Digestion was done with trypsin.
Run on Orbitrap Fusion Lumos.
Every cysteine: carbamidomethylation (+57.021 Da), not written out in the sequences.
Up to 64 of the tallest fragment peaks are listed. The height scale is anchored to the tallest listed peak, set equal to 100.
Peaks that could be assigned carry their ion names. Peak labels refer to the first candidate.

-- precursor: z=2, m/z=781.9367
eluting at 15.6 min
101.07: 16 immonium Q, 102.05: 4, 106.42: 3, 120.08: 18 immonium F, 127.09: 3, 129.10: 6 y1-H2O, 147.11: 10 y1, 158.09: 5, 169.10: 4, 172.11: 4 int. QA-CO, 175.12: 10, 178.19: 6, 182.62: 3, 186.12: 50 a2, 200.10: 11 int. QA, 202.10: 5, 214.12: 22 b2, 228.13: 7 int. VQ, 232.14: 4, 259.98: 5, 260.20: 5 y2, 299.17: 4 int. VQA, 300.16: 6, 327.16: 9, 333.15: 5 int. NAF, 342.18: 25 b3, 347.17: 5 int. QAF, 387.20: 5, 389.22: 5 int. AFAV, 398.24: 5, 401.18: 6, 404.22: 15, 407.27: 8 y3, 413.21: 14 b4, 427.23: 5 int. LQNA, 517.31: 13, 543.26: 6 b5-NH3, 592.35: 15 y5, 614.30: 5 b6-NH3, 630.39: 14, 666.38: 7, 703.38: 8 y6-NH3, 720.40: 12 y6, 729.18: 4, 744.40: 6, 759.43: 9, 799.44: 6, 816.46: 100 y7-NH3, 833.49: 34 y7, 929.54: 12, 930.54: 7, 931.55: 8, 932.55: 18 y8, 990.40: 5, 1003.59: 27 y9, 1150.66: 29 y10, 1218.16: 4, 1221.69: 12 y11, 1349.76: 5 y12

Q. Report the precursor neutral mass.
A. 1561.859 Da, where the mass equals 2 times (m/z − 1.00728).

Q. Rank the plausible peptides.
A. NVQAFAVLQNAFLK (confidence 99%)